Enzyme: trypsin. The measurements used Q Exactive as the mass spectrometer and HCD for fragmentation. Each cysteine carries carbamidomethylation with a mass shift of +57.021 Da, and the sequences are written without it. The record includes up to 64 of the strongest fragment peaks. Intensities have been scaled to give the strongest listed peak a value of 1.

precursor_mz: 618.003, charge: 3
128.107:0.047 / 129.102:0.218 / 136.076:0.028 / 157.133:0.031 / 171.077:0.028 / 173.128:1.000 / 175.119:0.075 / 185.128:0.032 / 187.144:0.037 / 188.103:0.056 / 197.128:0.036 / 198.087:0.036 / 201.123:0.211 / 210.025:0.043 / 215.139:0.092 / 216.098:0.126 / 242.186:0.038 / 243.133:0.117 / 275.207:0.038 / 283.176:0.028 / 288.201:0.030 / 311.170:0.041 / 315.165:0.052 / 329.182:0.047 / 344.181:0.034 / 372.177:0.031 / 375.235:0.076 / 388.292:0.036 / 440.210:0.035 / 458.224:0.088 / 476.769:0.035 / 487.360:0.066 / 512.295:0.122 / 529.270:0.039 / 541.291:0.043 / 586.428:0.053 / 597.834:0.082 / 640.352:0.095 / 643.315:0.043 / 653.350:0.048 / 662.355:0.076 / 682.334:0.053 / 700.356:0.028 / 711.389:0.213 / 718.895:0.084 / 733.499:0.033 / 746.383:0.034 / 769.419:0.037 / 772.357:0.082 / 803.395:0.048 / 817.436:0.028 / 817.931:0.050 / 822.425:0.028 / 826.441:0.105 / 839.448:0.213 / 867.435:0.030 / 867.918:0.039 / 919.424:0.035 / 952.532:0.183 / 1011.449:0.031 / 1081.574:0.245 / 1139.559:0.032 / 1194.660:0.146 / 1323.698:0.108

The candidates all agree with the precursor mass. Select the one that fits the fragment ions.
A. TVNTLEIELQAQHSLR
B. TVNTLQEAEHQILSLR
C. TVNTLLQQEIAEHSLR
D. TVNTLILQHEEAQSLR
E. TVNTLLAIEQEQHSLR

A (TVNTLEIELQAQHSLR). For the b and y ions, the match counts are 20 for A, 11 for B, 12 for C, 11 for D and 14 for E.

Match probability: 0.99
Peaks accounted for: {"173.13": "a2+", "1081.57": "y9+", "839.45": "y7+", "711.39": "y6+", "201.12": "b2+", "952.53": "y8+", "1194.66": "y10+", "216.10": "int NT", "512.30": "y4+", "243.13": "int LE", "1323.70": "y11+", "826.44": "y14++", "640.35": "y5+", "215.14": "int TL", "458.22": "int NTLE", "718.90": "y12++", "597.83": "y10++", "375.24": "y3+", "662.36": "y11++", "175.12": "y1+", "188.10": "int NT-CO", "315.17": "b3+", "817.93": "y14-NH3++", "653.35": "y11-H2O++", "329.18": "int NTL", "541.29": "y9++", "311.17": "int NTL-H2O", "769.42": "y13++", "187.14": "int TL-CO", "197.13": "int TL-H2O", "198.09": "int NT-H2O", "476.77": "y8++", "344.18": "int TLE", "372.18": "int EIE", "288.20": "y2+", "822.43": "y7-NH3+", "817.44": "y14-H2O++"}